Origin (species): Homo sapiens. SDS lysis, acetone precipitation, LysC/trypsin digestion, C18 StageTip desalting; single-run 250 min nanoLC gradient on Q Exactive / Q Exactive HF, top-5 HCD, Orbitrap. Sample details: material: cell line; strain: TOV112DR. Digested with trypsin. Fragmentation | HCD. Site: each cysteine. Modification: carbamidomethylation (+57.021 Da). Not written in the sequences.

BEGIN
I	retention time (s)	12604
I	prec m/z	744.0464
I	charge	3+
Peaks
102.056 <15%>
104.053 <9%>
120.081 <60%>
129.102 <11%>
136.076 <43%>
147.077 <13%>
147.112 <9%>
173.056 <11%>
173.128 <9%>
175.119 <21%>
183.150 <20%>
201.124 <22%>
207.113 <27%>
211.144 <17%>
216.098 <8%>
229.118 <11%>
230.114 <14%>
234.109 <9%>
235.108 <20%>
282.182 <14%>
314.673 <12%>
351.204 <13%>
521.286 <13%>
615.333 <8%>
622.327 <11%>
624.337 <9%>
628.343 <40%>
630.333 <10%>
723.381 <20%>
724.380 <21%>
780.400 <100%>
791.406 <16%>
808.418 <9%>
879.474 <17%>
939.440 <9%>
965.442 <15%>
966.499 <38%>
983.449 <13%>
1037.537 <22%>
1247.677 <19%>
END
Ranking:
1. SFTQSSPTFPLASVGTTFAQR (high)
Mods: none
Elemental formula: C100H152N26O32
Monoisotopic mass: 2229.1066 Da
Mass error: +4.8 ppm
Precursor neutral mass: 2229.117 Da
Explained peaks: 175.119 = y1, 521.286 = y4, 622.327 = y5, 723.381 = y6, 780.400 = y7, 879.474 = y8, 966.499 = y9, 1037.537 = y10, 1247.677 = y12, 624.337 = y12 2+, 235.108 = b2, 983.449 = b9, 615.333 = y12-H2O 2+, 965.442 = b9-H2O, 207.113 = a2, 183.150 = int. PL-CO, 211.144 = int. PL, 216.098 = int. QS, 230.114 = int. TQ, 282.182 = int. PLA, 120.081 = immonium F